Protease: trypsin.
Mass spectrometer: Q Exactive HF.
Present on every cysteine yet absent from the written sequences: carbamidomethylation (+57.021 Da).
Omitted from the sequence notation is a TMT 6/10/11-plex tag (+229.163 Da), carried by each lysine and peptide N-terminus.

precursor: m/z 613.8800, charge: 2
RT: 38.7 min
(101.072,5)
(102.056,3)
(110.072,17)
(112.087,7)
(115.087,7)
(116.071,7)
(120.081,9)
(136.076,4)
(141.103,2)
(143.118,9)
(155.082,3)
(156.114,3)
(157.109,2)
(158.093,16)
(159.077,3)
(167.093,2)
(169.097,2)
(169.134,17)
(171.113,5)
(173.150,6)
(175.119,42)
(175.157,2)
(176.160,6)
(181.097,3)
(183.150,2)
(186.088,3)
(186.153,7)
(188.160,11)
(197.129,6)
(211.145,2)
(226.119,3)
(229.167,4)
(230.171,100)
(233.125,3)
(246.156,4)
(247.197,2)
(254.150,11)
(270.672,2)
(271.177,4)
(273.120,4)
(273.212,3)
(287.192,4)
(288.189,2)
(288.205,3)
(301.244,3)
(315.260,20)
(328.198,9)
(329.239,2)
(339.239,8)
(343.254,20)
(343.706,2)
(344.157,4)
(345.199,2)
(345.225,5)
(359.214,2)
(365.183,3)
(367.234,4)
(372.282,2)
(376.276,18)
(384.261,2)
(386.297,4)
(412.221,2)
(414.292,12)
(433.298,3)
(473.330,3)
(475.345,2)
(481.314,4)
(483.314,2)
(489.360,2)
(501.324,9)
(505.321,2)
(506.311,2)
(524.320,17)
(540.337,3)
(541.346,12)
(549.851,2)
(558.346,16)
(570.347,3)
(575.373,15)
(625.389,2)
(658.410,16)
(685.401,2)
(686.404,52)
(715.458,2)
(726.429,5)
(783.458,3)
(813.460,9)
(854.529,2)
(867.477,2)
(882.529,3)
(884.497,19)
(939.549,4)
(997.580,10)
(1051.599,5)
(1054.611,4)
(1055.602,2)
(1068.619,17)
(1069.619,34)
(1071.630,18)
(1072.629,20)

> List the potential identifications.
1. LASGQPVGLR [99%]

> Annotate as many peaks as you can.
101.07 imm(Q), 112.09 imm(R-NH3), 157.11 y1-H2O, 158.09 y1-NH3, 175.12 y1, 230.17 tag ion, 254.15 int PVG, 271.18 y5²⁺, 273.12 int SGQ, 288.21 y2, 315.26 a1, 328.20 y3-NH3, 343.25 b1, 344.16 int ASGQ, 345.23 y3, 367.23 int PVGL, 386.30 a2, 414.29 b2, 473.33 a3, 483.31 b3-H2O, 501.32 b3, 524.32 y5-NH3, 540.34 b4-H2O, 541.35 y5, 558.35 b4, 658.41 a5, 686.40 b5, 726.43 y7, 783.46 b6, 813.46 y8, 854.53 a7, 867.48 y9-NH3, 882.53 b7, 884.50 y9, 939.55 b8

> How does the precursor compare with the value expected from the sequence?
The calculated m/z is 613.8746, so the error is +8.9 ppm.